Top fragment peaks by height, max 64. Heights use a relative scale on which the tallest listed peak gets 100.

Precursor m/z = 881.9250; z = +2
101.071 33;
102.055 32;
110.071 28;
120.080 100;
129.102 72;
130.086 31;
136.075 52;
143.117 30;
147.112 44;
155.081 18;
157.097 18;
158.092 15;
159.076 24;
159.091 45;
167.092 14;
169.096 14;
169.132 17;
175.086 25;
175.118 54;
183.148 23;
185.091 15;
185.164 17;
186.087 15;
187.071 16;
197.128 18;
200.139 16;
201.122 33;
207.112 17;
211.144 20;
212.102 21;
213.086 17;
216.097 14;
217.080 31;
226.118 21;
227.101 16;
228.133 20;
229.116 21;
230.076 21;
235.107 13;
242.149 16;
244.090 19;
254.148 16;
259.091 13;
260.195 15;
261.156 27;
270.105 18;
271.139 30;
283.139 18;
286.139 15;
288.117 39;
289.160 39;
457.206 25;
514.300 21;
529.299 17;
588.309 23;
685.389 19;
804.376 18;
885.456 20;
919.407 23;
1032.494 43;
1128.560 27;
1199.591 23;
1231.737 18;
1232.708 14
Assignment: SEALYAGWGWQPLER, probability 98%
Modified residues: none; Calculated mass: 1761.8475 Da; Share of listed intensity explained: 26%; Backbone bonds with an ion: 7 of 14; Neutral mass: 1761.835 Da; Order not fixed by the main ion series: S1-E2, L4-Y5, G7-W8, G9-Q11, P12-E14
Peak assignments:
101.071 33 [Q immonium];
102.055 32 [E immonium];
110.071 28 [unassigned];
120.080 100 [unassigned];
129.102 72 [unassigned];
130.086 31 [unassigned];
136.075 52 [Y immonium];
143.117 30 [unassigned];
147.112 44 [unassigned];
155.081 18 [unassigned];
157.097 18 [unassigned];
158.092 15 [y1-NH3];
159.076 24 [unassigned];
159.091 45 [W immonium];
167.092 14 [unassigned];
169.096 14 [unassigned];
169.132 17 [unassigned];
175.086 25 [unassigned];
175.118 54 [y1];
183.148 23 [unassigned];
185.091 15 [unassigned];
185.164 17 [unassigned];
186.087 15 [unassigned];
187.071 16 [unassigned];
197.128 18 [unassigned];
200.139 16 [unassigned];
201.122 33 [unassigned];
207.112 17 [unassigned];
211.144 20 [unassigned];
212.102 21 [unassigned];
213.086 17 [unassigned];
216.097 14 [unassigned];
217.080 31 [b2];
226.118 21 [unassigned];
227.101 16 [unassigned];
228.133 20 [unassigned];
229.116 21 [unassigned];
230.076 21 [unassigned];
235.107 13 [unassigned];
242.149 16 [unassigned];
244.090 19 [unassigned];
254.148 16 [unassigned];
259.091 13 [unassigned];
260.195 15 [unassigned];
261.156 27 [unassigned];
270.105 18 [b3-H2O];
271.139 30 [unassigned];
283.139 18 [unassigned];
286.139 15 [unassigned];
288.117 39 [b3];
289.160 39 [unassigned];
457.206 25 [unassigned];
514.300 21 [y4];
529.299 17 [unassigned];
588.309 23 [unassigned];
685.389 19 [unassigned];
804.376 18 [unassigned];
885.456 20 [y7];
919.407 23 [unassigned];
1032.494 43 [unassigned];
1128.560 27 [y9];
1199.591 23 [y10];
1231.737 18 [unassigned];
1232.708 14 [unassigned]

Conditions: Cleavage enzyme: trypsin. Fragmentation: HCD; instrument: Q Exactive HF.